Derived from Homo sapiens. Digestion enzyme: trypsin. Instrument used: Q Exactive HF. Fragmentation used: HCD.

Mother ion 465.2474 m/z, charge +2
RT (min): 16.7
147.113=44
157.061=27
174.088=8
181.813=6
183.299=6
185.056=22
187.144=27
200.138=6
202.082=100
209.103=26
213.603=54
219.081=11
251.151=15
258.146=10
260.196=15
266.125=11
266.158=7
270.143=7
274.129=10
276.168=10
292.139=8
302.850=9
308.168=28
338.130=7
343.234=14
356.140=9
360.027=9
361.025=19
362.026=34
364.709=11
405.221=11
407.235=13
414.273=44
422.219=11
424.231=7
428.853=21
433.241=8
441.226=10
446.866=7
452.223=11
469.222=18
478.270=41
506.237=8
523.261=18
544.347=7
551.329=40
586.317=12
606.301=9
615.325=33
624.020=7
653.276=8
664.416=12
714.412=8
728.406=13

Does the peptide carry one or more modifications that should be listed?
Yes, it has oxidation on M6.

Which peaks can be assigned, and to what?
* 147.113 = y1
* 260.196 = y2
* 407.235 = y3
* 478.270 = y4
* 615.325 = y5
* 308.168 = y5²⁺
* 728.406 = y6
* 364.709 = y6²⁺
* 202.082 = b2
* 452.223 = b4
* 523.261 = b5
* 343.234 = y3-CH4SO
* 414.273 = y4-CH4SO
* 551.329 = y5-CH4SO
* 276.168 = y5-CH4SO²⁺
* 664.416 = y6-CH4SO
* 185.056 = b2-NH3
* 506.237 = b5-NH3
* 606.301 = b6-CH4SO
* 653.276 = b6-NH3
* 174.088 = a2
* 424.231 = a4
* 356.140 = internal HAM(ox)
* 469.222 = internal LHAM(ox)

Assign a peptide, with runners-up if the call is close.
SNLHAM(ox)IK (high, 99%)

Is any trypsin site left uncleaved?
None were missed.

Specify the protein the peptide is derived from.
Pre-mRNA-processing factor 40 homolog A (PRPF40A, O75400), residues 234 to 241.